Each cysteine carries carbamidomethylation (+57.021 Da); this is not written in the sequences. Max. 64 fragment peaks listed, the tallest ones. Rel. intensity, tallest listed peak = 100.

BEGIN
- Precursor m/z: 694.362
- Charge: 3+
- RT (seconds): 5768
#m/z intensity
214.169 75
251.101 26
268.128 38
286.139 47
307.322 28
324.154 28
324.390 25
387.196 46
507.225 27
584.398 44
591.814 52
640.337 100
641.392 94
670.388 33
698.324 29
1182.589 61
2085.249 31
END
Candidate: QGAPTSFLPPEASQLK(ac)PDR
ID confidence: low
Precursor neutral mass: 2080.064 Da
Annotation:
- int(PTS-H2O), 268.13
- int(PTS), 286.14
- int(PPE), 324.15
- y3, 387.20
- y10++, 591.81
- y11++, 640.34
- y5, 670.39
- y10, 1182.59

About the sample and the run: Sampled organism(s): Homo sapiens. The sample: strain: HepG2; material: cells; health: hepatoblastoma; genotype: wild type; extract: lysine acetylation peptide enrichment (pan anti-Kac). Enzymatic digestion was performed using trypsin. The fragmentation method was HCD, and the measurements were made on Q Exactive HF.